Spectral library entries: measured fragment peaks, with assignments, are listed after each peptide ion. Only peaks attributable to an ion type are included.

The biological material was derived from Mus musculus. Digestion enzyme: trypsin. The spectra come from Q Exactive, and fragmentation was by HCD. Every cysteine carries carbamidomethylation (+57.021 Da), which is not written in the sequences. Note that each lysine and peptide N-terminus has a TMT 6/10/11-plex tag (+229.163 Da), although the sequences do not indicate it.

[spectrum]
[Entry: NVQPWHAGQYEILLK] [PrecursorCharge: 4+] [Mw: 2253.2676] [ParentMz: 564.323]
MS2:
101.0712 | 6.8 "Q immonium"
102.0552 | 14.3 "E immonium"
110.0714 | 35.5 "H immonium"
136.0755 | 26.0 "Y immonium"
159.0914 | 8.2 "W immonium"
230.1699 | 45.5 "cleaved tag"
344.2128 | 6.4 "b1"
376.2752 | 100.0 "y1"
443.2809 | 8.9 "b2"
489.3591 | 63.3 "y2"
496.2684 | 22.3 "b6^2+"
531.7863 | 13.8 "b7^2+"
560.2973 | 17.8 "b8^2+"
571.3392 | 29.3 "b3"
602.4427 | 21.7 "y3"
624.3268 | 38.9 "b9^2+"
705.8582 | 16.4 "b10^2+"
715.5261 | 5.0 "y4"
770.3793 | 20.7 "b11^2+"
826.4758 | 4.4 "a5"
854.4702 | 18.7 "b5"
991.5294 | 4.7 "b6"
P(correct): 0.99

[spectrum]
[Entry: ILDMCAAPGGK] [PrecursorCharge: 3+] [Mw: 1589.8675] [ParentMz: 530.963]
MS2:
104.0531 | 34.8 "M immonium"
133.0429 | 55.0 "C(cam) immonium"
155.0813 | 8.0 "internal-PG"
230.1700 | 95.5 "cleaved tag"
294.1891 | 44.5 "y4^2+"
315.2593 | 11.6 "a1"
343.2539 | 26.3 "b1"
376.2754 | 53.2 "y1"
433.2967 | 24.6 "y2"
456.3379 | 17.0 "b2"
490.3183 | 97.8 "y3"
571.3648 | 100.0 "b3"
587.3708 | 97.0 "y4"
702.4051 | 32.7 "b4"
834.4402 | 13.9 "a5"
862.4355 | 23.2 "b5"
905.4747 | 5.5 "a6"
933.4721 | 9.2 "b6"
P(correct): 0.99

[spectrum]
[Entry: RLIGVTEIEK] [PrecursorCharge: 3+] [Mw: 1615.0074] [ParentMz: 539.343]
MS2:
102.0552 | 31.3 "E immonium"
193.6391 | 8.1 "b1^2+"
230.1699 | 100.0 "cleaved tag"
335.2332 | 13.4 "b4^2+"
376.2751 | 77.8 "y1"
426.2858 | 8.3 "b6-18^2+"
435.2911 | 7.9 "b6^2+"
482.3275 | 11.4 "b2-17"
487.3069 | 10.3 "y2-18"
499.8129 | 29.9 "b7^2+"
505.3175 | 65.6 "y2"
595.4122 | 10.8 "b3-17"
618.4013 | 30.6 "y3"
652.4335 | 23.1 "b4-17"
669.4600 | 9.4 "b4"
747.4443 | 12.0 "y4"
751.5009 | 8.3 "b5-17"
848.4943 | 8.0 "y5"
970.6229 | 9.6 "a7"
998.6175 | 12.7 "b7"
P(correct): 0.99